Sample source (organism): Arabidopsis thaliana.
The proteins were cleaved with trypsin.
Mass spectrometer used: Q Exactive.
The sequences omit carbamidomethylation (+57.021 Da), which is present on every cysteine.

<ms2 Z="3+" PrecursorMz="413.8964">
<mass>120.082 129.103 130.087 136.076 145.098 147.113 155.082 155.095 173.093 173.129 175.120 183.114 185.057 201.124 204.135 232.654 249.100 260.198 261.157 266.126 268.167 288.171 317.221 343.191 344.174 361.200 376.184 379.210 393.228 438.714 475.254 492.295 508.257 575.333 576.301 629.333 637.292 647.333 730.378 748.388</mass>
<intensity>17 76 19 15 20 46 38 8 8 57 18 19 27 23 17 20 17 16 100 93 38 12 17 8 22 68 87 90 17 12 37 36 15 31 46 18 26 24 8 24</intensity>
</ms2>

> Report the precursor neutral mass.
1238.667 Da, found by subtracting 1.00728 from the m/z and multiplying the difference by 3.

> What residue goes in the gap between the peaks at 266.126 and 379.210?
The step is 113.084; leucine or isoleucine (L/I) has residue mass 113.084 and matches it.

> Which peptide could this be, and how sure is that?
HQLITATVN(deam)GGK (99%)

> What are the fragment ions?
147.113 -> y1, 204.135 -> y2, 261.157 -> y3, 376.184 -> y4, 475.254 -> y5, 576.301 -> y6, 647.333 -> y7, 748.388 -> y8, 266.126 -> b2, 379.210 -> b3, 492.295 -> b4, 129.103 -> y1-H2O, 130.087 -> y1-NH3, 629.333 -> y7-H2O, 730.378 -> y8-H2O, 249.100 -> b2-NH3, 361.200 -> b3-H2O, 575.333 -> b5-H2O, 288.171 -> b5-H2O(2+), 145.098 -> internal-TA-CO, 155.082 -> internal-TA-H2O, 173.093 -> internal-TA, 173.129 -> internal-TV-CO, 183.114 -> internal-TV-H2O, 201.124 -> internal-TV

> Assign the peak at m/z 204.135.
Ion: y2. m/z: 204.135. Corresponds to the last 2 residues (GK), charge 1+.